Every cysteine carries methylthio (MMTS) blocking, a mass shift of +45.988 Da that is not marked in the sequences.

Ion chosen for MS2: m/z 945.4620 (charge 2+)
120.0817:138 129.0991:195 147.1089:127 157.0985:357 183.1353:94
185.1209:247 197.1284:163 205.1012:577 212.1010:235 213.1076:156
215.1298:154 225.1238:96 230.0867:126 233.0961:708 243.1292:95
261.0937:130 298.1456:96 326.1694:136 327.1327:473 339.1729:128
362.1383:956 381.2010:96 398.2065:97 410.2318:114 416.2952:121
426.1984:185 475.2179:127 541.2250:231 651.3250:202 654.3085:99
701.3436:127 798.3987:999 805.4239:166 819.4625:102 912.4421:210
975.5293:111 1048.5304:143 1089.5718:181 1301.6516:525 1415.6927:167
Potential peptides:
1. TMEINPDNGIMEELRK	confident, 99%
Formula: C78H132N22O28S2
Calculated monoisotopic mass: 1888.9023 Da
Explained intensity: 48%
Bonds covered: 8 of 15
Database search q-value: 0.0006
Precursor neutral mass: 1888.909 Da
Residues the ladder does not order: T1-M2, P6-D7, G9-I10, M11-E13, L14-K16
Assigned peaks:
120.0817:138[?] 129.0991:195[?] 147.1089:127[?] 157.0985:357[?] 183.1353:94[?]
185.1209:247[?] 197.1284:163[?] 205.1012:577[a2] 212.1010:235[internal NP] 213.1076:156[?]
215.1298:154[?] 225.1238:96[?] 230.0867:126[?] 233.0961:708[b2] 243.1292:95[?]
261.0937:130[?] 298.1456:96[?] 326.1694:136[?] 327.1327:473[internal NPD] 339.1729:128[?]
362.1383:956[b3] 381.2010:96[?] 398.2065:97[?] 410.2318:114[?] 416.2952:121[y3]
426.1984:185[?] 475.2179:127[b4] 541.2250:231[?] 651.3250:202[y11²⁺] 654.3085:99[?]
701.3436:127[?] 798.3987:999[?] 805.4239:166[y6] 819.4625:102[?] 912.4421:210[?]
975.5293:111[y8] 1048.5304:143[?] 1089.5718:181[y9] 1301.6516:525[y11] 1415.6927:167[y12]

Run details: The sample originates from Solanum tuberosum. Sample conditions: material: tuber tissue. Proteolysis was carried out with trypsin. Instrument of acquisition: Q Exactive.